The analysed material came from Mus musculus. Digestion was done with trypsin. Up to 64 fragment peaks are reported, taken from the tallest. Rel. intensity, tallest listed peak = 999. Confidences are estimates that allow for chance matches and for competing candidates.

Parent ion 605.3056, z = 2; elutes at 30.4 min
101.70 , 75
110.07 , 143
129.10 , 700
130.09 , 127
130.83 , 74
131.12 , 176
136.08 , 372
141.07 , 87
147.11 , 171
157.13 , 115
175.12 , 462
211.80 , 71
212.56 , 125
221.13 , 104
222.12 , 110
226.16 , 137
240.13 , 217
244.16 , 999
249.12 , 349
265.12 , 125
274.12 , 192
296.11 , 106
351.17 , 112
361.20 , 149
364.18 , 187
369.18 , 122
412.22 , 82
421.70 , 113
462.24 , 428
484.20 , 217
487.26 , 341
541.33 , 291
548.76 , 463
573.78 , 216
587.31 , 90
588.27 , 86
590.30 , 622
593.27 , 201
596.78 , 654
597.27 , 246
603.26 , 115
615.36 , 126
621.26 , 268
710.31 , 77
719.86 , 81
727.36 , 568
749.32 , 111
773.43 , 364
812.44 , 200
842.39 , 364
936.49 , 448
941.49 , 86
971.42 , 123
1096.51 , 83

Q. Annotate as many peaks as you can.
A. 136.08 -> Imm-Y, 175.12 -> y1, 274.12 -> b2, 487.26 -> y5, 548.76 -> y10^2, 615.36 -> y6, 773.43 -> y8, 936.49 -> y9, 1096.51 -> y10

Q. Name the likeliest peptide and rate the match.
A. IC(cam)YGTKPGASR (99%)